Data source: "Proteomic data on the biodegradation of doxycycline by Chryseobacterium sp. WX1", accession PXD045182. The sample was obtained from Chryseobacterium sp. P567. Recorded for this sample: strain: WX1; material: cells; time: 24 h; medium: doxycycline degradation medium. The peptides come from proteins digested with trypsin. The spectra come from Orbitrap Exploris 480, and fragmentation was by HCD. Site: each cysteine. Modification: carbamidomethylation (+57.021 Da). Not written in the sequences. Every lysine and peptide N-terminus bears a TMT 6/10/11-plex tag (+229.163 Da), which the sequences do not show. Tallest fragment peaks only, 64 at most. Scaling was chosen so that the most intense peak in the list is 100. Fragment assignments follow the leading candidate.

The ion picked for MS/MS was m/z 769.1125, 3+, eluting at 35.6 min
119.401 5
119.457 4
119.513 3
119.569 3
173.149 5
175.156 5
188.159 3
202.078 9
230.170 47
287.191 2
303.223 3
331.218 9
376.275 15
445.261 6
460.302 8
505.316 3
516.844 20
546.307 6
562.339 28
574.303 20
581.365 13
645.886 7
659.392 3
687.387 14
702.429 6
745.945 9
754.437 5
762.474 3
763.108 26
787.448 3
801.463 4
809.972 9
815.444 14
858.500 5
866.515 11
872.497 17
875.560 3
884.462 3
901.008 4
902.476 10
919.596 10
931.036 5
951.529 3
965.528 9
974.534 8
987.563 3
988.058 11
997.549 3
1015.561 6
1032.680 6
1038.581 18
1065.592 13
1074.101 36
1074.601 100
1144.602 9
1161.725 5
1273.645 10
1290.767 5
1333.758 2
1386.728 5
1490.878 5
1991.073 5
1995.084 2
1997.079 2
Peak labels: 376.275 [y1]; 505.316 [y2]; 562.339 [y3]; 919.596 [y4]; 460.302 [y4++]; 1032.680 [y5]; 516.844 [y5++]; 1161.725 [y6]; 581.365 [y6++]; 1290.767 [y7]; 645.886 [y7++]; 702.429 [y8++]; 1490.878 [y9]; 745.945 [y9++]; 809.972 [y10++]; 866.515 [y11++]; 931.036 [y12++]; 988.058 [y13++]; 331.218 [b1]; 445.261 [b2]; 574.303 [b3]; 687.387 [b4]; 815.444 [b5]; 902.476 [b6]; 1015.561 [b7]; 1144.602 [b8]; 1273.645 [b9]; 1386.728 [b10]; 872.497 [b11++]; 901.008 [b12++]; 965.528 [b13++]; 801.463 [y10-NH3++]; 884.462 [b6-H2O]; 997.549 [b7-H2O]; 303.223 [a1]; 546.307 [a3]; 659.392 [a4]; 787.448 [a5]; 987.563 [a7]; 763.108 [precursor-H2O+++]; 230.170 [cleaved tag]
Shortlist:
1) TNELQSLEELKGEK - uncertain, 50%
2) TNEIQSLEELKGEK - uncertain, 50%
I/L variants: identical fragment masses.
Measured neutral mass: 2304.316 Da